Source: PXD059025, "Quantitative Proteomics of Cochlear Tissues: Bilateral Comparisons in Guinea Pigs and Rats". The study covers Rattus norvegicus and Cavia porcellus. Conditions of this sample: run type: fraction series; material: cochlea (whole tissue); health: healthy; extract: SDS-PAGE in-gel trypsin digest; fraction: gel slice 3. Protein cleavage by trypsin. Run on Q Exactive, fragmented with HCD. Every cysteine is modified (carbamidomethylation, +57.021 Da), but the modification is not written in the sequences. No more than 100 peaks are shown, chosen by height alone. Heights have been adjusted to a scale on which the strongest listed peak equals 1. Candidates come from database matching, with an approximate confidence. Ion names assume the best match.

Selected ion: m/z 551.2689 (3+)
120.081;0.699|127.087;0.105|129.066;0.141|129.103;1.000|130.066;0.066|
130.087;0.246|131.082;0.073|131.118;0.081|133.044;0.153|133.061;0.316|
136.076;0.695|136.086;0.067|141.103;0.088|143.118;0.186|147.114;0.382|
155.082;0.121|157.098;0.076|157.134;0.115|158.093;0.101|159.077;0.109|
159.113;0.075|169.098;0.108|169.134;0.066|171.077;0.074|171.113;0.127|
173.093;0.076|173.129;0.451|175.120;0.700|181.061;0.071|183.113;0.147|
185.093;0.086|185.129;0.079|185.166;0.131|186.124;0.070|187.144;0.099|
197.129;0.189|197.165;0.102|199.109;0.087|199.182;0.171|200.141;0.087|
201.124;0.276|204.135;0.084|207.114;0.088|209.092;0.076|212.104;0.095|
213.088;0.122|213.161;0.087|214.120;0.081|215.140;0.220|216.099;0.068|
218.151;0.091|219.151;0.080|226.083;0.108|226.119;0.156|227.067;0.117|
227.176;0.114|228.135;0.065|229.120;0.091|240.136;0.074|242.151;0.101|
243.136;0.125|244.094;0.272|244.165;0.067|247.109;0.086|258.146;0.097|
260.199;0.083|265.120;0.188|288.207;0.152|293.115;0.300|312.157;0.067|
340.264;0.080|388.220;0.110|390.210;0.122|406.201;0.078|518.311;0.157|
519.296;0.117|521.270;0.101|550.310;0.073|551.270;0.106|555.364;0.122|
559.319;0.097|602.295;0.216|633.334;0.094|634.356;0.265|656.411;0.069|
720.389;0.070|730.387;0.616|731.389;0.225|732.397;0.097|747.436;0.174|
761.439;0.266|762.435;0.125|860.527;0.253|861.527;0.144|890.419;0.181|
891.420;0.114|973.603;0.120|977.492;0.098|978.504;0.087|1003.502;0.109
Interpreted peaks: [(147.114, "y1 +K"), (518.311, "y4 +NTR"), (633.334, "y5 +D"), (730.387, "y6 +P"), (890.419, "y7 +C"), (1003.502, "y8 +L"), (244.094, "b2 +DQ"), (129.103, "y1-H2O"), (130.087, "y1-NH3"), (226.083, "b2-H2O"), (227.067, "b2-NH3"), (216.099, "a2"), (551.270, "parent^3+"), (406.201, "int(YEL)"), (133.044, "C(cam) immonium"), (136.076, "Y immonium"), (731.389, "y6 isotope"), (732.397, "y6 2nd isotope"), (891.420, "y7 isotope")]
Best hit: DQYELLCPDNTRK (99%)
Elemental formula: C69H110N20O25S
Theoretical neutral mass: 1650.7672 Da
Precursor error: +10.7 ppm
Bonds covered: 7 of 12
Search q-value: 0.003